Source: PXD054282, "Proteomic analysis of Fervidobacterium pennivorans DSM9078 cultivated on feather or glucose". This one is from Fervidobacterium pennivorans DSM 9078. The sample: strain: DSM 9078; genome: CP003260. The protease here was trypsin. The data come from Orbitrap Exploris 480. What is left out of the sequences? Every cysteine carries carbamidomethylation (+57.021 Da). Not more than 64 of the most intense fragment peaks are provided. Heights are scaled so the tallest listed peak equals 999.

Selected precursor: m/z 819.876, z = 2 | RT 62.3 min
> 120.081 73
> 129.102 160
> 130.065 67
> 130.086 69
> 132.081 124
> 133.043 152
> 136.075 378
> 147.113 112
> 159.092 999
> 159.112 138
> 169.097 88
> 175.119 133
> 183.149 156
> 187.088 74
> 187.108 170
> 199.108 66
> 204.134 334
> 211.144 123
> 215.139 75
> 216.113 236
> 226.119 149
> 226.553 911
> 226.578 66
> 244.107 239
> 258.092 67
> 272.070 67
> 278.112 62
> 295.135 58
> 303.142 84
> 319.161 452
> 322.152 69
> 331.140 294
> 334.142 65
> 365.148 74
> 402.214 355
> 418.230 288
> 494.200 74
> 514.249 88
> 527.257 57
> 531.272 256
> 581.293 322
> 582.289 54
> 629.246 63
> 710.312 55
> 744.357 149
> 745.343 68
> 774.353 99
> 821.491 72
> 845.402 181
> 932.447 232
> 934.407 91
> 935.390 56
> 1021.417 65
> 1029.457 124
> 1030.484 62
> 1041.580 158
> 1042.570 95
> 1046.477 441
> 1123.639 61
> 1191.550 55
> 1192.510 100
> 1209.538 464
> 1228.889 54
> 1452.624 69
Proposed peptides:
1. VSGWYNSTYYVDGK - very high
Mods: none; Molecular formula: C76H103N17O24; Matched intensity: 59%; Bond coverage: 11 of 13; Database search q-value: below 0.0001; Source protein: EF-hand domain-containing protein (Ferpe_1780, H9UE90); Protein's organism: Fervidobacterium pennivorans; Precursor neutral mass: 1637.737 Da; Order not fixed by the main ion series: V1-S2, G3-W4
Labelled peaks:
> 120.081 73 [unassigned]
> 129.102 160 [y1-H2O]
> 130.065 67 [unassigned]
> 130.086 69 [y1-NH3]
> 132.081 124 [unassigned]
> 133.043 152 [unassigned]
> 136.075 378 [imm. Y]
> 147.113 112 [y1]
> 159.092 999 [imm. W]
> 159.112 138 [a2]
> 169.097 88 [b2-H2O]
> 175.119 133 [unassigned]
> 183.149 156 [unassigned]
> 187.088 74 [unassigned]
> 187.108 170 [b2]
> 199.108 66 [unassigned]
> 204.134 334 [y2]
> 211.144 123 [unassigned]
> 215.139 75 [unassigned]
> 216.113 236 [int(GW-CO)]
> 226.119 149 [b3-H2O]
> 226.553 911 [unassigned]
> 226.578 66 [unassigned]
> 244.107 239 [int(GW)]
> 258.092 67 [unassigned]
> 272.070 67 [unassigned]
> 278.112 62 [int(YN)]
> 295.135 58 [unassigned]
> 303.142 84 [unassigned]
> 319.161 452 [y3]
> 322.152 69 [unassigned]
> 331.140 294 [int(SGW)]
> 334.142 65 [unassigned]
> 365.148 74 [int(YNS)]
> 402.214 355 [unassigned]
> 418.230 288 [y4]
> 494.200 74 [int(SGWY)]
> 514.249 88 [unassigned]
> 527.257 57 [unassigned]
> 531.272 256 [unassigned]
> 581.293 322 [y5]
> 582.289 54 [unassigned]
> 629.246 63 [unassigned]
> 710.312 55 [unassigned]
> 744.357 149 [y6]
> 745.343 68 [unassigned]
> 774.353 99 [unassigned]
> 821.491 72 [unassigned]
> 845.402 181 [y7]
> 932.447 232 [y8]
> 934.407 91 [unassigned]
> 935.390 56 [unassigned]
> 1021.417 65 [unassigned]
> 1029.457 124 [y9-NH3]
> 1030.484 62 [unassigned]
> 1041.580 158 [unassigned]
> 1042.570 95 [unassigned]
> 1046.477 441 [y9]
> 1123.639 61 [unassigned]
> 1191.550 55 [unassigned]
> 1192.510 100 [y10-NH3]
> 1209.538 464 [y10]
> 1228.889 54 [unassigned]
> 1452.624 69 [unassigned]